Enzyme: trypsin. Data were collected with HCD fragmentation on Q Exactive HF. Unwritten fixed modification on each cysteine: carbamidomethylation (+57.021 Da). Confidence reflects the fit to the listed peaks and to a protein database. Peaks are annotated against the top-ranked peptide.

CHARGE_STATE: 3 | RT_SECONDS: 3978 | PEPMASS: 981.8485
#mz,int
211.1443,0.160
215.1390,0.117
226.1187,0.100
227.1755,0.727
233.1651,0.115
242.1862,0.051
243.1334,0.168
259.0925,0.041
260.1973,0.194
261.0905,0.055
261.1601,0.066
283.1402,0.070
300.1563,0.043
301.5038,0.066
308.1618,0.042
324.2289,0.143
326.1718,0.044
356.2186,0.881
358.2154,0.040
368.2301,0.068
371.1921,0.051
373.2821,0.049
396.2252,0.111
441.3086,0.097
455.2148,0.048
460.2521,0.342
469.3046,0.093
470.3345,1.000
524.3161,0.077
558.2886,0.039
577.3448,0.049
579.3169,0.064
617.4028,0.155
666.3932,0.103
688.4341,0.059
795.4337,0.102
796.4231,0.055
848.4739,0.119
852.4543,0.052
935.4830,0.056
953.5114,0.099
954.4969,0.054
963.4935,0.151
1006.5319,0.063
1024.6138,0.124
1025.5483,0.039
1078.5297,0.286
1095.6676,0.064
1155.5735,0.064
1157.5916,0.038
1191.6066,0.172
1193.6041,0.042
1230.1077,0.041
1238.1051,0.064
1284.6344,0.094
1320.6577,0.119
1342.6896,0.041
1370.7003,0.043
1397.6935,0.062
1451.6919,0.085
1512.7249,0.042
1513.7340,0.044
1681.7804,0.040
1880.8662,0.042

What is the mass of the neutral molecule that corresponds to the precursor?
2942.524 Da, found by subtracting 1.00728 from the m/z and multiplying the difference by 3.

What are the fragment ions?
260.1973 y2; 373.2821 y3; 470.3345 y4; 617.4028 y5; 688.4341 y6; 848.4739 y7; 963.4935 y8; 1078.5297 y9; 1191.6066 y10; 1320.6577 y11; 1451.6919 y12; 1880.8662 y17; 1238.1051 y23(2+); 227.1755 b2; 356.2186 b3; 469.3046 b4; 1342.6896 b25(2+); 242.1862 y2-18; 1155.5735 b22-17(2+); 441.3086 a4; 211.1443 int IP; 215.1390 int LE-28; 226.1187 int PQ; 243.1334 int LE; 261.0905 int ME; 283.1402 int PQG; 324.2289 int PLL; 358.2154 int FPL; 396.2252 int IPQG; 524.3161 int PQGLK

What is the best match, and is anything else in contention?
LLEIPQGLKAAEGTAMELDDCAFPLLK - firm, 99%

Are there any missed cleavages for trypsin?
1 in total, after K9.

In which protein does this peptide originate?
Malate dehydrogenase (mdh, A0ABY6IAB7), residues 41 to 67.

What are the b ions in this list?
b2, b3, b4 and b25.